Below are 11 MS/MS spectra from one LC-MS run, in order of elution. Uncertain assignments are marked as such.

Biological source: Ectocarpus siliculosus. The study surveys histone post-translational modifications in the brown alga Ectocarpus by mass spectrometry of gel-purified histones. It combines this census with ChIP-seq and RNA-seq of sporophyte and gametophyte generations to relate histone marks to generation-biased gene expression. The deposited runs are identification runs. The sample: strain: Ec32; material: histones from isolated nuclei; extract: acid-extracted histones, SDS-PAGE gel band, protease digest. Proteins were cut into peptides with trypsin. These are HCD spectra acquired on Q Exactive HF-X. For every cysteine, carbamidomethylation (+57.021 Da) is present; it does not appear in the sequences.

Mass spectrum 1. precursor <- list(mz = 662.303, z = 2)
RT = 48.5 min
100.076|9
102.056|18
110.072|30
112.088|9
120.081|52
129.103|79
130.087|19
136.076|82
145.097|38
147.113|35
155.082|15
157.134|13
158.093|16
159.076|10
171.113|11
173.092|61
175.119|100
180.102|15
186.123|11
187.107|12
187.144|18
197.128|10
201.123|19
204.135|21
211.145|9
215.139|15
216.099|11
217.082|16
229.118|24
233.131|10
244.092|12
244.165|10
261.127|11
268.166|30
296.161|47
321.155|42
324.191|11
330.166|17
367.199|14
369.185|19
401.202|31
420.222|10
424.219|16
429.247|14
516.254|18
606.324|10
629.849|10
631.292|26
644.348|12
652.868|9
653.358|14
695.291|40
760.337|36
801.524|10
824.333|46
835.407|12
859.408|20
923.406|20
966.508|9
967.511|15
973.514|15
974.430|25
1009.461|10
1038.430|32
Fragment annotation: y1 at 175.119, y5 at 695.291, y6 at 824.333, y7 at 923.406, y8 at 1038.430, b2 at 173.092, b4 at 401.202, y1-NH3 at 158.093, b2-H2O at 155.082, b3-H2O at 268.166, a2 at 145.097, int TLD at 330.166, imm E at 102.056, imm R-NH3 at 112.088
Possible identities: {"ATLDVEGNW[Dioxidation]MR": "55%", "ATLDVEGNWM[Dioxidation]R": "35%"}
The peaks do not settle the modification site.

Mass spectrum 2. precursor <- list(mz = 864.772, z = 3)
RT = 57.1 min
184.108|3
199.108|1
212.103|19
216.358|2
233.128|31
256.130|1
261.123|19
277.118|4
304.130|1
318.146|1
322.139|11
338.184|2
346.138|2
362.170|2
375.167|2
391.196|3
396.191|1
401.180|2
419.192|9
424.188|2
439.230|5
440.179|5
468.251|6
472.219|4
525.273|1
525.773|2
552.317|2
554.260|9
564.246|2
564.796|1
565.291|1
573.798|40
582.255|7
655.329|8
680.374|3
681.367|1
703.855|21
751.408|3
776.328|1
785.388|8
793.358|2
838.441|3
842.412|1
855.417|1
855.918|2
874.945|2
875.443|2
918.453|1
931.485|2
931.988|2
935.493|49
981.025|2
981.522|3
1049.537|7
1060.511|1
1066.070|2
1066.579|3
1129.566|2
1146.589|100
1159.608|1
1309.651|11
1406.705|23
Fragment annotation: y7 at 875.443, y9++ at 564.796, y15++ at 874.945, y16++ at 931.485, y17++ at 981.025, y19++ at 1066.070, b9 at 842.412, y16++ isotope at 931.988, y17++ isotope at 981.522, y19++ isotope at 1066.579
Possible identities: {"DSAGEGLVLYSAAVERPQDKEEVK picked at isotope +2": "80%"}

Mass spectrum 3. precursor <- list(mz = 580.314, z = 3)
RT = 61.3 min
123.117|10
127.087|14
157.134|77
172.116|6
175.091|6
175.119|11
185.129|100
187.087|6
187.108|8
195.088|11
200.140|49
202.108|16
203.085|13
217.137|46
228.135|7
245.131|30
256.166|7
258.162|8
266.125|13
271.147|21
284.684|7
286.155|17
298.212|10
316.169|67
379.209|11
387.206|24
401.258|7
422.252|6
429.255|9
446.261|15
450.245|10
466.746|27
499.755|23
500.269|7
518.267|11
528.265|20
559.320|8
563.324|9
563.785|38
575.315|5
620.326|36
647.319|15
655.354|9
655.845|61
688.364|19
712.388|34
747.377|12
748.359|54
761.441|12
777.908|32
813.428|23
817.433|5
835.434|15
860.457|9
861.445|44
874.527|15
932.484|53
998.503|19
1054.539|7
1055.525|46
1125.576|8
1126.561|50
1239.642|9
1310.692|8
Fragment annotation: y1 at 175.119, y4 at 518.267, y6 at 748.359, y7 at 861.445, y8 at 998.503, y8++ at 499.755, y9 at 1055.525, y9++ at 528.265, y10 at 1126.561, y10++ at 563.785, y11 at 1239.642, y11++ at 620.326, y12 at 1310.692, y12++ at 655.845, y13++ at 712.388, y14++ at 777.908, y15++ at 813.428, b2 at 185.129, b3 at 316.169, b4 at 429.255, a2 at 157.134, a4 at 401.258, int AM-CO at 175.091, int GH at 195.088, int AM at 203.085, int ML-CO at 217.137, int ML at 245.131, int AIA at 256.166, int AGH at 266.125, int LAI at 298.212, int IAGH at 379.209, int AMLA at 387.206
Possible identities: {"IAMLAIAGHLTQ[Deamidated]QNTR": "90%", "IAMLAIAGHLTQQ[Deamidated]NTR": "5%"}
The peaks do not settle the modification site.

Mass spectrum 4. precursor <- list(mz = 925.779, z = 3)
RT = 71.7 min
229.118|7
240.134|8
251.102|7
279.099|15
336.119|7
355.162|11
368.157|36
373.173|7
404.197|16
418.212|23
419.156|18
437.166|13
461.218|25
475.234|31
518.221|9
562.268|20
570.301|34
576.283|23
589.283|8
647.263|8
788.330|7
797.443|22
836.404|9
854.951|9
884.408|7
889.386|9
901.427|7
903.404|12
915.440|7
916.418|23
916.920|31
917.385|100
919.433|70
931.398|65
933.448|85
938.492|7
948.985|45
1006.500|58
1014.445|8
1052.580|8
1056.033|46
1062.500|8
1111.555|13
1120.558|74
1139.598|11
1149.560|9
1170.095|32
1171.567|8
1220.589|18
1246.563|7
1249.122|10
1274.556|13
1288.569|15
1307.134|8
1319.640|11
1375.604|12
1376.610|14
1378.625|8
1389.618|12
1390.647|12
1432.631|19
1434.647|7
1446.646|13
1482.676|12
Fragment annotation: y10 at 1139.598, y10++ at 570.301, y14++ at 797.443, y15++ at 854.951, y17++ at 948.985, y18++ at 1006.500, y19++ at 1056.033, y20++ at 1120.558, y21++ at 1170.095, y23++ at 1249.122, b2 at 279.099, b3 at 336.119, b4 at 437.166, y20-H2O++ at 1111.555, b4-H2O at 419.156, b5-H2O at 518.221, b6-H2O at 647.263, a2 at 251.102, int DGTV at 373.173
Possible identities: {"YDGTVEVDGMDLILDGQ[Deamidated]RVPTSHTR": "80%"}

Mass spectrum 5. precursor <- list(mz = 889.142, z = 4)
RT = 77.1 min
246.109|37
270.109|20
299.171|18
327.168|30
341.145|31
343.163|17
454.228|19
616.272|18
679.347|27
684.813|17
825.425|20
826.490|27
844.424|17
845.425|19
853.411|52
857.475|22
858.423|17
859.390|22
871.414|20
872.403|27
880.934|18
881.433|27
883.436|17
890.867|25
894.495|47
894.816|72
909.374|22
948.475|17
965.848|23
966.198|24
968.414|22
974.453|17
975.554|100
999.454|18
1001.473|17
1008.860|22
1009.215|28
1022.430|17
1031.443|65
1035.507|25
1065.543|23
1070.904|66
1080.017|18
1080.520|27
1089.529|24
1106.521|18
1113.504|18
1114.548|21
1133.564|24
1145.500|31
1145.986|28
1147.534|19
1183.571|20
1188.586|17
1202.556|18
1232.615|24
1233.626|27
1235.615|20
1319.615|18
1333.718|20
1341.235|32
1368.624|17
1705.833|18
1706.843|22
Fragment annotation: y8 at 948.475, y9 at 1035.507, y12 at 1368.624, y12++ at 684.813, y16++ at 909.374, y18++ at 1031.443, y21++ at 1145.500, b3 at 343.163, y18-CH4SO++ at 999.454, y18-H2O++ at 1022.430, b6-H2O at 616.272
Possible identities: {"NVEGSFPGDFTLGGNPFGSSW[Dioxidation]DAM[Oxidation]SEETQASKR": "35%"}

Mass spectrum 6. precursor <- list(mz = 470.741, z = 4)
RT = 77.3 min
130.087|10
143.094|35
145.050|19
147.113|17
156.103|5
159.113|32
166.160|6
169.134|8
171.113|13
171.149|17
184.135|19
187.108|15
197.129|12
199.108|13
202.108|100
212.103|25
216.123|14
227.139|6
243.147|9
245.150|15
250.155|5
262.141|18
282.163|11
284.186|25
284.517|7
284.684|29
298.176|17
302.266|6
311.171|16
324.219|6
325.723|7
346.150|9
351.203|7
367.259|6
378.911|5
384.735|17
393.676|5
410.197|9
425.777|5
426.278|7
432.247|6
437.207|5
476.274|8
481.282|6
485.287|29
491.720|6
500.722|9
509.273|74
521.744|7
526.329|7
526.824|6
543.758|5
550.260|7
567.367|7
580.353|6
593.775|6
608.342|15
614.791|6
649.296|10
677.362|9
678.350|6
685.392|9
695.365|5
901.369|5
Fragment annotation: y1 at 147.113, y2 at 262.141, y4 at 476.274, y9++ at 543.758, b2 at 197.129, b3 at 298.176, b5 at 509.273, b6 at 608.342, b7 at 695.365, y1-NH3 at 130.087, b7-H2O at 677.362, b7-NH3 at 678.350, a2 at 169.134, int PNV at 311.171
Possible identities: {"VPTPNVSVVDLTCTLDK and a sodium ion in place of a proton (+21.982 Da), position not fixed by the fragments": "90%"}

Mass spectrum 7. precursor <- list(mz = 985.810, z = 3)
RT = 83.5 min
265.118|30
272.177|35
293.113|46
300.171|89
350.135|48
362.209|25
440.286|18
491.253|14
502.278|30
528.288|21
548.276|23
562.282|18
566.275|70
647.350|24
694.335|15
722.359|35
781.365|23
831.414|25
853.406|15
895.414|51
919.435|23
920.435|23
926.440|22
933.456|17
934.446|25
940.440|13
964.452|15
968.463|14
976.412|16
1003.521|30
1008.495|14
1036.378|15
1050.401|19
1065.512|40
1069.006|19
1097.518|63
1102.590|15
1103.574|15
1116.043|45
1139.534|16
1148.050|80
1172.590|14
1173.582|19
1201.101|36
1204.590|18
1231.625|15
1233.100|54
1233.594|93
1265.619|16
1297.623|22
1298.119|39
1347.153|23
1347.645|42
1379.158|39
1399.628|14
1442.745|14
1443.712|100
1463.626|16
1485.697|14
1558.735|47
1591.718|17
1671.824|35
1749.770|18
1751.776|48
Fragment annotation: y4 at 566.275, y5 at 694.335, y6 at 781.365, y7 at 895.414, y8 at 1008.495, y12 at 1463.626, y13 at 1591.718, y15++ at 926.440, y18++ at 1069.006, y19++ at 1097.518, y20++ at 1148.050, y21++ at 1204.590, y22++ at 1233.100, y23++ at 1297.623, y24++ at 1379.158, b3 at 362.209, b4 at 491.253, b5 at 548.276, y4-CH4SO at 502.278, y7-CH4SO at 831.414, y12-CH4SO at 1399.628, y19-CH4SO++ at 1065.512, y20-CH4SO++ at 1116.043, y20-NH3++ at 1139.534, y21-CH4SO++ at 1172.590, y22-CH4SO++ at 1201.101, y23-CH4SO++ at 1265.619, y24-CH4SO++ at 1347.153, int YEG at 350.135, y22++ isotope at 1233.594, y23++ isotope at 1298.119, y24-CH4SO++ isotope at 1347.645
Possible identities: {"VVYEGLTGGLDFLKD[Dehydrated]DENINSQPFM[Oxidation]R": "35%", "VVYEGLTGGLDFLKDD[Dehydrated]ENINSQPFM[Oxidation]R": "35%", "VVYEGLTGGLDFLKDDE[Dehydrated]NINSQPFM[Oxidation]R": "15%"}
The peaks do not settle the modification site.

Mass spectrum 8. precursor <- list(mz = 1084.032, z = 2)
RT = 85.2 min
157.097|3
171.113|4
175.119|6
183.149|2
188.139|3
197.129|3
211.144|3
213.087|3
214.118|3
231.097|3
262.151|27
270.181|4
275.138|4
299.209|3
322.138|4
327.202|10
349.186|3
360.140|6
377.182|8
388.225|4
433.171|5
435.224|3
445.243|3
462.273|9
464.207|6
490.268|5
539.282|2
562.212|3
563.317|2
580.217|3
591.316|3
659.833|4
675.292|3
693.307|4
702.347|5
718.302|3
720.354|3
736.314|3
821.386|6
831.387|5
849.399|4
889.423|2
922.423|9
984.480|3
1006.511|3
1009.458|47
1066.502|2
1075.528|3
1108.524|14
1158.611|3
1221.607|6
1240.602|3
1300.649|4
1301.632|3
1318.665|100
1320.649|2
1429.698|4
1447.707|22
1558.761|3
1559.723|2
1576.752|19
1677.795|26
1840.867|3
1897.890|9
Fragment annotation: y1 at 175.119, y2 at 262.151, y3 at 377.182, y4 at 464.207, y7 at 821.386, y8 at 922.423, y9 at 1009.458, y10 at 1108.524, y11 at 1221.607, y12 at 1318.665, y12++ at 659.833, y13 at 1447.707, y14 at 1576.752, y15 at 1677.795, y16 at 1840.867, y17 at 1897.890, b2 at 157.097, b3 at 270.181, b4 at 327.202, b5 at 490.268, b6 at 591.316, b7 at 720.354, b8 at 849.399, b11 at 1158.611, y12-H2O at 1300.649, y12-NH3 at 1301.632, y13-H2O at 1429.698, y14-H2O at 1558.761, y14-NH3 at 1559.723, b7-H2O at 702.347, b8-H2O at 831.387, a4 at 299.209, a5 at 462.273, a6 at 563.317, precursor-NH3++ at 1075.528, int IG at 171.113, int PL-CO at 183.149, int PL at 211.144, int TE-H2O at 213.087, int TE at 231.097, int GYT at 322.138, int TEE at 360.140, int STD[Dehydrated]F at 433.171, int IGYT at 435.224
Possible identities: {"GVIGYTEEPLVSTD[Dehydrated]FISDSR": "80%"}

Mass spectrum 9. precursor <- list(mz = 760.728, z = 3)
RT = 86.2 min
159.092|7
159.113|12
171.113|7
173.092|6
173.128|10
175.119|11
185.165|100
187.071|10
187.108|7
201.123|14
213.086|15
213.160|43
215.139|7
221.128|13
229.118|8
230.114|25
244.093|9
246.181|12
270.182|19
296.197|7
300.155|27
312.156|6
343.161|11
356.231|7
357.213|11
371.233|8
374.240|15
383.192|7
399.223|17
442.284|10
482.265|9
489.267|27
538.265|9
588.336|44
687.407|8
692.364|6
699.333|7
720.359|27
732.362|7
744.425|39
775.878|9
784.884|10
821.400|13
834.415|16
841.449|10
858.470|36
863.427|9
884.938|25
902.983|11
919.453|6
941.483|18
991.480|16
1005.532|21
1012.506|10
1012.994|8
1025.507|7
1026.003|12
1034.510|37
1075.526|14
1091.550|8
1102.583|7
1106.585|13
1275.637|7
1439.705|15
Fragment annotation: y2 at 246.181, y3 at 374.240, y4 at 489.267, y5 at 588.336, y6 at 687.407, y7 at 744.425, y8 at 858.470, y9 at 1005.532, y10 at 1106.585, y13 at 1439.705, y13++ at 720.359, y14++ at 784.884, y15++ at 834.415, y16++ at 884.938, y17++ at 941.483, y19++ at 1034.510, b2 at 213.160, b3 at 270.182, b4 at 399.223, b10 at 1075.526, b12 at 1275.637, y3-H2O at 356.231, y3-NH3 at 357.213, y8-NH3 at 841.449, y14-H2O++ at 775.878, y19-H2O++ at 1025.507, y19-NH3++ at 1026.003, a2 at 185.165, int LG at 171.113, int TV-CO at 173.128, int GE at 187.071, int TV at 201.123, int LT at 215.139, int VE at 229.118, int DQ at 244.093, int LGE at 300.155, int VDQ at 343.161
Possible identities: {"VLGELTVEPDVTFNGVVDQVK with a sodium ion in place of a proton (+21.982 Da) (unlocalised)": "90%"}

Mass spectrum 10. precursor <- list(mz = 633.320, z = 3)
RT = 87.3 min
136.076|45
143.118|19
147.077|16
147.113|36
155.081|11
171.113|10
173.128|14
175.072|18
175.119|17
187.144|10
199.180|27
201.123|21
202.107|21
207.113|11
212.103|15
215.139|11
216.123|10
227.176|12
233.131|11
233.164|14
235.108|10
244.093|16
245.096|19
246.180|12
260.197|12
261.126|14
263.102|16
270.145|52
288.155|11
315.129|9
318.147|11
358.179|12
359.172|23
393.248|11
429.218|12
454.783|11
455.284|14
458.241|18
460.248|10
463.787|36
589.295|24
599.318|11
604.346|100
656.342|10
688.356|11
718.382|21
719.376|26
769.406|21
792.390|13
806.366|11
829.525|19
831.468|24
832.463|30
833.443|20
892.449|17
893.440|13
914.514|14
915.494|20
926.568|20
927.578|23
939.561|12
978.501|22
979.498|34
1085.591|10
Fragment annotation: y1 at 147.113, y2 at 246.180, y3 at 393.248, y5 at 604.346, y6 at 719.376, y7 at 832.463, y8 at 979.498, b2 at 175.072, b3 at 288.155, b9 at 806.366, y8-CH4SO at 915.494, b3-H2O at 270.145, a2 at 147.077, int DAG at 244.093, int DAGA at 315.129, int GIM[Oxidation] at 318.147, int PNF at 359.172, int PNFV at 458.241
Possible identities: {"SSIFDAGAGIM[Oxidation]LN[Deamidated]PNFVK": "65%", "SSIFDAGAGIM[Oxidation]LNPNFVK picked at isotope +1": "30%"}
A deamidated peptide is hard to tell from a heavier isotope of the unmodified one.

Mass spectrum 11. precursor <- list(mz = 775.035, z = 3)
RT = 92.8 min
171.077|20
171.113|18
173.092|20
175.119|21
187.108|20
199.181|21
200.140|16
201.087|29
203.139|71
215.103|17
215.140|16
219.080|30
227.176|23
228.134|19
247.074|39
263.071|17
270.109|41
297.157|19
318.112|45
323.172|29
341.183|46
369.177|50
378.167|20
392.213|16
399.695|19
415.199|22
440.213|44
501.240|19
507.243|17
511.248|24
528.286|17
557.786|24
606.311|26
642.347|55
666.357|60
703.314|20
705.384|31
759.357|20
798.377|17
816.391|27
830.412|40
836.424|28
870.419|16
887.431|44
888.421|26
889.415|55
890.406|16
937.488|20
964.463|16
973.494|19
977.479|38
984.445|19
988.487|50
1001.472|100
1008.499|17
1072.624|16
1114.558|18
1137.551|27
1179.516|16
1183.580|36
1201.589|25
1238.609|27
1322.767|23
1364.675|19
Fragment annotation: y4 at 392.213, y5 at 507.243, y6 at 606.311, y7 at 705.384, y8 at 836.424, y11 at 1137.551, y12 at 1238.609, b2 at 201.087, a2 at 173.092
Possible identities: {"EALMTTVHAMTATQ[Deamidated]MVVDGTSK": "85%"}